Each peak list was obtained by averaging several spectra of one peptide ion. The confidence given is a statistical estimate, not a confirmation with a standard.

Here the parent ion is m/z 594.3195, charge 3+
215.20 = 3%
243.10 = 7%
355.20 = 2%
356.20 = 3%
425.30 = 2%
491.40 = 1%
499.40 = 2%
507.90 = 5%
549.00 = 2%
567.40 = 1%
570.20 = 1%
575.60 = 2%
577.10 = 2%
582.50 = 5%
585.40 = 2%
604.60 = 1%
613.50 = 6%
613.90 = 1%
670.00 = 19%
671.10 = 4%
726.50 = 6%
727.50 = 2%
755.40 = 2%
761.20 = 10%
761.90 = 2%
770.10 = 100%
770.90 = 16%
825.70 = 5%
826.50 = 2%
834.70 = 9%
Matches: {"IESILEDLINAAGASHK": "99%"}
PTMs: none; Bonds covered: 7 of 16; From protein: tRNA-specific adenosine deaminase subunit tad3 (tad3, Q9P7N4); Residues: 160-176
Ion assignments:
* 215.20 = a(2)
* 243.10 = b(2)
* 549.00 = y(11)²⁺
* 613.50 = y(12)²⁺
* 670.00 = y(13)²⁺
* 726.50 = y(14)²⁺
* 755.40 = y(8)
* 761.20 = y(15)-H2O²⁺
* 770.10 = y(15)²⁺
* 834.70 = y(16)²⁺

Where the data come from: The sample is from Schizosaccharomyces pombe. Ions fragmented via CID. Low-resolution MS/MS; allow 0.5 m/z on fragment masses.